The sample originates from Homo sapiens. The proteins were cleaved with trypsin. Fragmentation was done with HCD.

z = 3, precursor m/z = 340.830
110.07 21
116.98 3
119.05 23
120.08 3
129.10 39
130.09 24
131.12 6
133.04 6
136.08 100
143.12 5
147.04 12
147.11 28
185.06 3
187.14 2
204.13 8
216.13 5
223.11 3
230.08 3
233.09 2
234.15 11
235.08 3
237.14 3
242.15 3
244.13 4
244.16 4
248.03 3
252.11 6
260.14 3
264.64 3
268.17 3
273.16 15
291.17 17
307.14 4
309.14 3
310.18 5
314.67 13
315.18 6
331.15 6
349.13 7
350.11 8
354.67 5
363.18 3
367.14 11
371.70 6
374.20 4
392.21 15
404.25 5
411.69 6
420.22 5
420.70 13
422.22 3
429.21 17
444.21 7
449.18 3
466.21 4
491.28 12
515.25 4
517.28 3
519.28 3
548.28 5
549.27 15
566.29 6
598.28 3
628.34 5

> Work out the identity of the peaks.
| m/z | ion |
|---|---|
| 147.11 | y1 |
| 234.15 | y2 |
| 392.21 | y4 |
| 491.28 | y5 |
| 628.34 | y6 |
| 314.67 | y6^2 |
| 371.70 | y7^2 |
| 429.21 | y8^2 |
| 129.10 | y1-H2O |
| 130.09 | y1-NH3 |
| 216.13 | y2-H2O |
| 374.20 | y4-H2O |
| 363.18 | y7-NH3^2 |
| 420.70 | y8-NH3^2 |
| 230.08 | DN internal |
| 237.14 | HV internal |
| 252.11 | NH internal |
| 367.14 | DNH internal |
| 466.21 | DNHV internal |
| 110.07 | Imm-H |
| 136.08 | Imm-Y |

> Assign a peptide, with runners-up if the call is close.
YDNHVGTSK (confident)

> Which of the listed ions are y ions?
y1, y2, y4, y5, y6, y7 and y8.